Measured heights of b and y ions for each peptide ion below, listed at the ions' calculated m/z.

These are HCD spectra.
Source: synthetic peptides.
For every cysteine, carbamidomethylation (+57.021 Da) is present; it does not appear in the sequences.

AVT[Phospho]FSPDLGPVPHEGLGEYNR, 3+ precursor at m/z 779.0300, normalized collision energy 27
171.113	9	b2
175.119	1	y1
352.127	15	b3
452.225	2	y3
499.195	2	b4
638.289	4	y5
684.339	9	y12++
712.849	17	y13++
751.373	3	y6
769.392	16	y14++
808.395	6	y7
826.905	6	y15++
875.431	100	y16++
918.947	58	y17++
937.437	4	y8
992.482	17	y18++
1074.496	4	y9
1082.989	6	y19++
1171.549	15	y10
1367.670	2	y12
1424.692	2	y13

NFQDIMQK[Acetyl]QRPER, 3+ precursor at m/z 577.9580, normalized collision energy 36
175.119	30	y1
262.119	8	b2
390.177	4	b3
401.214	19	y3
428.243	7	y6++
492.273	16	y7++
557.793	51	y8++
614.335	78	y9++
671.848	100	y10++
735.878	83	y11++
809.412	8	y12++

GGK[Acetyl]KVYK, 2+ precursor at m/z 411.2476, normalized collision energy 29
115.050	17	b2
147.113	100	y1
285.156	85	b3
310.176	74	y2
338.195	6	b6++
354.226	39	y5++
382.737	71	y6++
409.245	31	y3
413.251	20	b4
512.319	70	b5
537.340	53	y4
675.382	39	b6
707.445	20	y5
764.466	2	y6

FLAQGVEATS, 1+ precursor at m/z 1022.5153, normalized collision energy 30
207.098	11	y2
261.160	100	b2
278.135	5	y3
332.197	57	b3
407.177	8	y4
460.255	34	b4
517.277	50	b5
563.267	5	y6
616.345	42	b6
691.326	15	y7
745.388	25	b7
762.363	7	y8
816.425	16	b8
917.473	7	b9

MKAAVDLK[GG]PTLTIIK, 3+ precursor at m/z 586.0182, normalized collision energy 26
147.113	3	y1
260.143	6	b2
260.197	2	y2
331.180	2	b3
393.260	25	y7++
402.217	2	b4
474.329	2	y4
486.271	27	b8++
501.285	8	b5
514.329	9	y8++
570.871	4	y9++
587.413	2	y5
616.312	7	b6
628.385	2	y10++
677.919	2	y11++
688.460	3	y6
729.396	12	b7
748.956	13	y13++
785.513	100	y7
813.003	7	y14++
971.534	11	b8
1027.651	2	y8

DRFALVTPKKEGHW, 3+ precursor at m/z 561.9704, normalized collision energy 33
205.097	100	y1
272.135	8	b2
302.166	3	b5++
342.156	13	y2
351.700	5	b6++
392.709	5	y6++
399.178	10	y3
402.224	15	b7++
419.204	5	b3
441.235	92	y7++
490.241	26	b4
491.759	21	y8++
528.220	13	y4
541.293	10	y9++
578.846	5	b10++
603.325	87	b5
643.367	8	b11++
656.315	38	y5
671.878	8	b12++
702.393	72	b6
706.888	5	y12++
740.407	41	b13++
784.410	13	y6
803.441	36	b7
881.463	44	y7
982.510	8	y8
1028.589	3	b9

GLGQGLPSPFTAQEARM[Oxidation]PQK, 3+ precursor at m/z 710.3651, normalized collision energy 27
171.113	7	b2
228.134	3	b3
356.193	4	b4
372.224	2	y3
413.214	1	b5
526.298	3	b6
710.356	22	y12++
746.398	1	y6
753.872	3	y13++
802.398	100	y14++
858.941	6	y15++
887.451	25	y16++
951.481	1	y17++
979.991	7	y18++

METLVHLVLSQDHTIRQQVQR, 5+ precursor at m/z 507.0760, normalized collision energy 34
175.119	25	y1
261.090	21	b2
303.178	3	y2
356.178	4	b6++
362.138	4	b3
389.223	12	y9+++
402.246	3	y3
407.736	5	y6++
412.720	3	b7++
427.565	5	y10+++
464.278	21	y7++
475.222	3	b4
499.262	22	y12+++
514.802	49	y8++
530.305	4	y4
536.957	24	y13+++
569.980	16	y14+++
583.331	100	y9++
607.674	11	y15+++
640.845	32	y10++
653.361	50	y16+++
658.363	8	y5
686.384	8	y17+++
704.874	26	y11++
748.390	91	y12++
804.932	86	y13++
854.466	73	y14++
911.008	40	y15++
979.538	5	y16++

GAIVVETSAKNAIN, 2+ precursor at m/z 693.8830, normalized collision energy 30
133.061	100	y1
242.150	92	b3
246.145	14	y2
341.218	55	b4
440.287	14	b5
535.796	7	b11++
559.320	11	y5
569.329	9	b6
571.314	30	b12++
630.357	8	y6
665.372	9	y13++
670.377	8	b7
717.389	18	y7
818.437	18	y8
828.446	11	b9
947.479	26	y9
1046.548	31	y10
1141.621	37	b12
1145.616	8	y11

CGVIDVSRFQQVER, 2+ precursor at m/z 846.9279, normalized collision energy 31
175.119	51	y1
218.059	12	b2
304.162	6	y2
317.128	41	b3
403.230	2	y3
430.212	5	b4
481.762	2	y7++
525.278	4	y8++
531.289	2	y4
545.239	7	b5
574.812	100	y9++
581.787	2	b10++
632.326	7	y10++
644.307	1	b6
645.817	5	b11++
659.347	1	y5
759.872	1	b13++
766.913	2	y13++
806.416	8	y6
887.440	4	b8
1034.509	2	b9
1162.567	4	b10
1290.626	2	b11
1389.694	2	b12
1518.737	13	b13

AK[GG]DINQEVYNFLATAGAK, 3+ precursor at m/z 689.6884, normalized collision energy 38
147.113	21	y1
218.150	10	y2
275.171	45	y3
314.182	20	b2
328.672	26	b5++
346.208	49	y4
392.701	18	b6++
429.209	36	b3
447.256	68	y5
518.293	100	y6
528.280	2	y10++
542.293	34	b4
631.377	77	y7
656.336	32	b5
763.386	3	y14++
778.446	51	y8
784.395	28	b6
892.489	44	y9
913.437	32	b7
1012.506	16	b8
1055.552	46	y10
1154.620	9	y11
1283.663	2	y12

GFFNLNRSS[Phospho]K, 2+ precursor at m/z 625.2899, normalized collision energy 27
147.113	58	y1
205.097	100	b2
314.111	9	y2
352.166	63	b3
401.143	10	y3
449.711	22	y7++
466.208	31	b4
523.245	76	y8++
557.244	15	y4
579.293	42	b5
671.287	91	y5
784.371	74	y6
849.437	98	b7
898.414	72	y7
936.469	47	b8
1045.483	51	y8

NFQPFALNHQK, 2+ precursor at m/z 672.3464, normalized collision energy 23
147.113	1	y1
262.119	16	b2
275.171	3	y2
390.177	39	b3
412.230	2	y3
477.761	6	y8++
526.273	5	y4
541.791	11	y9++
615.325	5	y10++
639.357	4	y5
705.336	2	b6
710.394	5	y6
818.420	1	b7
857.463	3	y7
954.516	100	y8
1069.521	1	b9
1082.574	6	y9

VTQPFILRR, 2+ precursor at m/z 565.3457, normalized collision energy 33
175.119	100	y1
201.123	18	b2
331.220	4	y2
401.258	100	y6++
444.304	8	y3
465.288	27	y7++
515.811	55	y8++
704.457	8	y5
801.509	80	y6
929.568	9	y7
955.572	19	b8